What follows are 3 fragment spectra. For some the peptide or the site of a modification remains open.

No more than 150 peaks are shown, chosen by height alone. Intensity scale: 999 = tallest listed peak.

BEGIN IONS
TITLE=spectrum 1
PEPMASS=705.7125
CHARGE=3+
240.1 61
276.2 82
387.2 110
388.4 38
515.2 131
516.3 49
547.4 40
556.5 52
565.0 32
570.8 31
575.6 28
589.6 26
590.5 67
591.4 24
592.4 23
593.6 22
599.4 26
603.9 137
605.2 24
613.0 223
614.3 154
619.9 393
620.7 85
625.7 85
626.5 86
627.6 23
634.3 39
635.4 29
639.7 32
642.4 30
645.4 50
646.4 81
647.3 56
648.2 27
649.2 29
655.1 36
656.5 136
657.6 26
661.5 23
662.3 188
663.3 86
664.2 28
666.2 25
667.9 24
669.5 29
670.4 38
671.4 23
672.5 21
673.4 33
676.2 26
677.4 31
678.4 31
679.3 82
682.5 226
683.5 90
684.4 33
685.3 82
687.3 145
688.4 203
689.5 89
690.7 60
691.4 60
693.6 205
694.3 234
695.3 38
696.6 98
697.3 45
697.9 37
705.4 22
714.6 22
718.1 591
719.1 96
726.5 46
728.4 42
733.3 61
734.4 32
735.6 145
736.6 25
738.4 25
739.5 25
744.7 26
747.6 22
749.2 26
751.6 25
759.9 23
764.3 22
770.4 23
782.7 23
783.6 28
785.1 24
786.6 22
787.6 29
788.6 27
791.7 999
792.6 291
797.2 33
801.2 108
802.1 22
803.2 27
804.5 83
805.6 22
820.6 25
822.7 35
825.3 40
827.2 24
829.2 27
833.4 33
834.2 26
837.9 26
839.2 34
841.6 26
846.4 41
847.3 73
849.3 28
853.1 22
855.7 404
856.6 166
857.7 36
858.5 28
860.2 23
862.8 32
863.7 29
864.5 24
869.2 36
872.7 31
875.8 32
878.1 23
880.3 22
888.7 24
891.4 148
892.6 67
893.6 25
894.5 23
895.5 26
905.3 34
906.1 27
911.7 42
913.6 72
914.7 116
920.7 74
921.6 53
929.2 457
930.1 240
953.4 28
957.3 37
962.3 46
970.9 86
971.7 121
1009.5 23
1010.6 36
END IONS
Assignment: GRPSLGDVLDTLSSAMNLLR
How sure: possible, 60%
Other possibilities: other, possible, 40%
Ions assigned: 613.0 b12²⁺, 891.4 y8, 735.6 b15²⁺, 603.9 b12-H2O²⁺, 656.5 b13²⁺, 515.2 y4, 914.7 b18²⁺, 801.2 b16²⁺, 804.5 y7, 646.4 y5, 892.6 y8 iso1, 516.3 y4 iso1, 1010.6 b10, 895.5 b9, 805.6 y7 iso1

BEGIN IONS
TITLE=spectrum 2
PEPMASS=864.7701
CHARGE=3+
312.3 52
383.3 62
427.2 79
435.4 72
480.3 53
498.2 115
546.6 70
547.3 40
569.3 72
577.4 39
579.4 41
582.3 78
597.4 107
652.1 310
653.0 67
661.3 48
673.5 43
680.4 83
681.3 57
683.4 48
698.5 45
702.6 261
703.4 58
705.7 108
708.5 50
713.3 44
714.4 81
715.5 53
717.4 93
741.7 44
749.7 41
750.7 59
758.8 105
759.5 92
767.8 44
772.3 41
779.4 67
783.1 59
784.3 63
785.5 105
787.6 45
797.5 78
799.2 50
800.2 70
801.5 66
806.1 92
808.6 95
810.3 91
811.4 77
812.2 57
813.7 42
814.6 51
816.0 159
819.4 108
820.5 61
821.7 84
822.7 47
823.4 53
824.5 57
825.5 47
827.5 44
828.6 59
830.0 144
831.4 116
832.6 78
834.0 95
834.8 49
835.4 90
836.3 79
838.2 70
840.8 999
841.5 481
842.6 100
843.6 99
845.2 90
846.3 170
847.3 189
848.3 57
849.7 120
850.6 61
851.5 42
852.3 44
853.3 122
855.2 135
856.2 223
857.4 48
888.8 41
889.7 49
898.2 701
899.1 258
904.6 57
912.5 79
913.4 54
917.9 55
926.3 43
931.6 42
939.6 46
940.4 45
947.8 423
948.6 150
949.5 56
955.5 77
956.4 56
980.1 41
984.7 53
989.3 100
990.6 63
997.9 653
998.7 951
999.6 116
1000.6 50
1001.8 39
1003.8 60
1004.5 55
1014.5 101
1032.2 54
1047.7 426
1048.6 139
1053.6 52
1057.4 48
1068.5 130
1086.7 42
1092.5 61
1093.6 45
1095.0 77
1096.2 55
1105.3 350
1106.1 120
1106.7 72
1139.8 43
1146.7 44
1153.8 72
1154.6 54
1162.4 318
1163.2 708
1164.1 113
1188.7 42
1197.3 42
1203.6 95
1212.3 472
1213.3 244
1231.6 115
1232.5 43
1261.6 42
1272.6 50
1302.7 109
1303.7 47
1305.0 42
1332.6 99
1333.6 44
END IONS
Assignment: no reliable match

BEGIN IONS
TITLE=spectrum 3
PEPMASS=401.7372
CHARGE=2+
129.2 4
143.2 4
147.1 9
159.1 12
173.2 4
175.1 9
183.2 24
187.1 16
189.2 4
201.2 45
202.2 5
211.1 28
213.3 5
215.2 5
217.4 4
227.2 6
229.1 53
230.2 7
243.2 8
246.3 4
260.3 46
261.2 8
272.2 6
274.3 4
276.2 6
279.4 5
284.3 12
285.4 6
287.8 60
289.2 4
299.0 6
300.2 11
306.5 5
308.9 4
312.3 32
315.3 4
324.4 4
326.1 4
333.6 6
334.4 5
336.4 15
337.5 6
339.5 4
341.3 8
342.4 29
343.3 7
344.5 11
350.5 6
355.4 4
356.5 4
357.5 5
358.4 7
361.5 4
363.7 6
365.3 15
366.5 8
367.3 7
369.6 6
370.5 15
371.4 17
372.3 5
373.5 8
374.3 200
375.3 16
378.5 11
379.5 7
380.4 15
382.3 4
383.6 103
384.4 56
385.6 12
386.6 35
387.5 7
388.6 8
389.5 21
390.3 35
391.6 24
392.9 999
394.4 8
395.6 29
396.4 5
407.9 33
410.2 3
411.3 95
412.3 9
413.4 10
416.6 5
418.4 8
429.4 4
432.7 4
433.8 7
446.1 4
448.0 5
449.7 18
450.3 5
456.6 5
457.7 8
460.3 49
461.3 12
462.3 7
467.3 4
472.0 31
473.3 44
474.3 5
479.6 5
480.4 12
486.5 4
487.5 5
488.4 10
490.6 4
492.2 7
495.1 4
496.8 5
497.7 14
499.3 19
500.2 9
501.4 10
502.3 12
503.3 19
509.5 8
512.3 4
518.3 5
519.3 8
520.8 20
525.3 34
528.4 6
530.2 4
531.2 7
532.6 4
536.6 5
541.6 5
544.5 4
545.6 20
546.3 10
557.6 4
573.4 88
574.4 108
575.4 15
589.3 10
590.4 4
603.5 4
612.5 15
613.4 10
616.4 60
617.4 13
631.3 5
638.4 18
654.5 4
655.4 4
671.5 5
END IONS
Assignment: DIISNLK
How sure: possible, 40%
Other possibilities: DLISNIK, possible, 40%; other, unlikely, 20%
Ions assigned, taking the likeliest candidate: 392.9 prec-H2O²⁺, 374.3 y3, 574.4 y5, 411.3 b4-H2O, 287.8 y5²⁺, 229.1 b2, 260.3 y2, 201.2 a2, 525.3 b5-H2O, 342.4 b3, 211.1 b2-H2O, 375.3 y3 iso1, 575.4 y5 iso1, 412.3 b4-H2O iso1

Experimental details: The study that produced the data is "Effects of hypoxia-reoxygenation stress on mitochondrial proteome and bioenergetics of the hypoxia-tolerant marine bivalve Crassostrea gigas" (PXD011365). The specimen is from Magallana gigas. Experimental condition: material: gill mitochondria; extract: phosphoprotein-enriched mitochondrial proteins. For digestion, trypsin was used. Fragment m/z values are accurate only to about 0.5.